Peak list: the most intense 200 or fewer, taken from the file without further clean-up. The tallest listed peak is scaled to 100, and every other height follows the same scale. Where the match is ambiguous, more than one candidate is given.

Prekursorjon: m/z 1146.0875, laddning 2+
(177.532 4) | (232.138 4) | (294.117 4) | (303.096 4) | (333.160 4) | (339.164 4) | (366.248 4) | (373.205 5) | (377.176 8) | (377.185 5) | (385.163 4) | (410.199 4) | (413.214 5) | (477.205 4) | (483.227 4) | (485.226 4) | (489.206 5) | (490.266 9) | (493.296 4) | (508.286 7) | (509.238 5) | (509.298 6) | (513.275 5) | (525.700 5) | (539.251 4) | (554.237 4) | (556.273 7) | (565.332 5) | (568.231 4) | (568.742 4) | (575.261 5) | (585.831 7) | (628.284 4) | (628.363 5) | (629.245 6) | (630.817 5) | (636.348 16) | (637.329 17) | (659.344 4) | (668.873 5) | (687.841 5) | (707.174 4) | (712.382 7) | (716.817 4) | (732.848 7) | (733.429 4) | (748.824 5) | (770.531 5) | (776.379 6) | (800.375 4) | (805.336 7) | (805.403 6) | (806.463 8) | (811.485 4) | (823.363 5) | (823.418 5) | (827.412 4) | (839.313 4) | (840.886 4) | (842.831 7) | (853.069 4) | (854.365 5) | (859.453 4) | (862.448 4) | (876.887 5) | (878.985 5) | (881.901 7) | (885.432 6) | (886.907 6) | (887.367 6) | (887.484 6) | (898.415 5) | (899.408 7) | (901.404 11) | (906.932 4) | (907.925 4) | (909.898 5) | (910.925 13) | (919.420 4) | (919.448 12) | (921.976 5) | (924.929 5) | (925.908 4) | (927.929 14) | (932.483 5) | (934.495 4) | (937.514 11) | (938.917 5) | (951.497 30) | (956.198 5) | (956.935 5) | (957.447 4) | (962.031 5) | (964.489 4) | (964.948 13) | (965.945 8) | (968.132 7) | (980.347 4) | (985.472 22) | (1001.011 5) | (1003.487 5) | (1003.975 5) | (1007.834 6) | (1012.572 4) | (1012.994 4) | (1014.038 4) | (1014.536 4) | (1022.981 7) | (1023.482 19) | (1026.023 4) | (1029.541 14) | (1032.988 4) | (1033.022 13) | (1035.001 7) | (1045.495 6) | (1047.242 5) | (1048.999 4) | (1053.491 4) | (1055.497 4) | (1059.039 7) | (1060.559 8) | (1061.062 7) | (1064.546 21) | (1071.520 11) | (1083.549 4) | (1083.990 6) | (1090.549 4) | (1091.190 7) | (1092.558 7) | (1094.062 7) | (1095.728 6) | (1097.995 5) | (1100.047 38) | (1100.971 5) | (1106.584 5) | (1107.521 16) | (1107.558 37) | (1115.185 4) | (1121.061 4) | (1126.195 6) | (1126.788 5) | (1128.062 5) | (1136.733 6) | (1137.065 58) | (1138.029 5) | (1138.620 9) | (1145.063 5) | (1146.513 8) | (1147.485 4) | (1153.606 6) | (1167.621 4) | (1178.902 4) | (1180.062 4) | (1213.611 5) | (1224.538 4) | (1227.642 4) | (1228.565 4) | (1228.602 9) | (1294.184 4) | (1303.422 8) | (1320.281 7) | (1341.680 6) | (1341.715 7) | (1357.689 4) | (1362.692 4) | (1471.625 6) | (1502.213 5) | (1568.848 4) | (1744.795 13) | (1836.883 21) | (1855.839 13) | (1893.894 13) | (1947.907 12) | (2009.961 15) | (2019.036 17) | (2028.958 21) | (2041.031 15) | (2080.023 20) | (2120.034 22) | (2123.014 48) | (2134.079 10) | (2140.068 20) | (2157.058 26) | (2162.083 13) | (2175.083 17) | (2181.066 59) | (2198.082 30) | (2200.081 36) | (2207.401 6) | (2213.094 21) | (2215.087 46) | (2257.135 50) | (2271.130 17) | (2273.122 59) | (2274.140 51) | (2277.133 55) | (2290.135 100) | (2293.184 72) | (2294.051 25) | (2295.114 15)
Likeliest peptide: TFQIFSNILYEEGIQGLYR, probability 90%
Mods: none; Elemental formula: C107H159N25O31; Precursor mass error: -1.3 ppm; Backbone bonds with an ion: 8 of 18; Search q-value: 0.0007; Organism: Homo sapiens
Marked peaks:
508.286  y4
636.348  y5
806.463  y7
1064.546  y9
377.176  b3
490.266  b4
637.329  b5
951.497  b8
1227.642  b10
1137.065  p-H2O^2

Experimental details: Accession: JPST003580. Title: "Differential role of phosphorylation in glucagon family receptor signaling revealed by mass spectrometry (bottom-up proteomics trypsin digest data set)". Species sampled: Homo sapiens. The study asks which C-terminal tail residues of glucagon-family class B1 GPCRs (GCGR, GIPR, GLP-1R) become phosphorylated after agonist stimulation. In this bottom-up dataset, HEK293-derived cells transiently expressing FLAG-tagged GCGR or GIPR were stimulated for 10 min with 1 µM native peptide agonist or DMSO vehicle. In a further GCGR experiment, cells were treated with a biotinylated agonist or antagonist and the receptor was enriched on streptavidin. Receptors were immunoprecipitated or enriched and digested with trypsin for phosphopeptide quantification. Recorded for this sample: strain: FreeStyle 293-F; material: cells; treatment: biotinylated GCGR agonist; dose: 1 µM; time: 10 min. Proteolytic enzyme: trypsin.